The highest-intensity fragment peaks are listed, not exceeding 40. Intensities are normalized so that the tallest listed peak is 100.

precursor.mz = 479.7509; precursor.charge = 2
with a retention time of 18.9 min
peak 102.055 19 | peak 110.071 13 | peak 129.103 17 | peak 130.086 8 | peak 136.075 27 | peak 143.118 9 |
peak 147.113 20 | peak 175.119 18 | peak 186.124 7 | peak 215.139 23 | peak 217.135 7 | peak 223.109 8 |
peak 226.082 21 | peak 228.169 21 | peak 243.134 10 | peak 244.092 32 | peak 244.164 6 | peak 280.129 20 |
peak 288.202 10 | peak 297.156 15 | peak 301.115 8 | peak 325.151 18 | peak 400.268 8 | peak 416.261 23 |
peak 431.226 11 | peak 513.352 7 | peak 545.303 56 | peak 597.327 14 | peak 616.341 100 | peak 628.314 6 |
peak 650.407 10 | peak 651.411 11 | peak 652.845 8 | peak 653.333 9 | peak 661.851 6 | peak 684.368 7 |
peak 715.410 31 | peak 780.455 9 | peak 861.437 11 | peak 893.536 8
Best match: ENVAEQLR
Probability: 99%
Mods: none
Molecular formula: C39H67N13O15
Intensity explained: 49%
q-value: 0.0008
Protein: Prostaglandin reductase 2 (PTGR2, F6T1P0)
Residues: 211-218
Protein's organism: Equus caballus
Precursor neutral mass: 957.487 Da
Order not shown by the fragments: E1-N2
Assigned peaks: 175.12 [y1], 288.20 [y2], 416.26 [y3], 545.30 [y4], 616.34 [y5], 715.41 [y6], 244.09 [b2], 226.08 [b2-H2O], 325.15 [b3-H2O], 102.06 [a1]

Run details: Species of origin: Equus caballus. Conditions of this sample: material: seminal plasma. The protease used was trypsin. MS2 spectra: HCD, acquired on Q Exactive HF.